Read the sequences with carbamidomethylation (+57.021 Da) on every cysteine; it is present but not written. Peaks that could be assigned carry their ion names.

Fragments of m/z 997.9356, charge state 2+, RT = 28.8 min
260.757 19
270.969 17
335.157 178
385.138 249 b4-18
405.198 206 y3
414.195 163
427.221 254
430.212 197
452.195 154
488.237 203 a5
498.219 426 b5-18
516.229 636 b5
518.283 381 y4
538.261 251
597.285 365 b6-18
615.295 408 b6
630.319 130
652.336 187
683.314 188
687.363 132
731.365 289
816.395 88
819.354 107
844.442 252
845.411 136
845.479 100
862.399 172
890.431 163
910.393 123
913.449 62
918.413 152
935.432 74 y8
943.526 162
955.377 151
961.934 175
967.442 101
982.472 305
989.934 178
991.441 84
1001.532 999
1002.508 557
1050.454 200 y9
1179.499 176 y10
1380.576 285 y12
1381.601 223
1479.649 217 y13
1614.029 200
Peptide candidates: {"ESEGIVSNEDSNSEIEEK": "90%"}
PTMs: none
Chemical formula: C79H127N21O39
Mass error: -1.7 ppm
Share of listed intensity explained: 37%
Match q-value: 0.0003
Residues the ladder does not order: E1-I5, S7-N8, S11-E14, E16-K18

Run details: The sample derives from Arabidopsis thaliana. The sample: extract: IgG bead affinity purification, in-gel tryptic digest. The digesting enzyme was trypsin. The instrument used was maXis.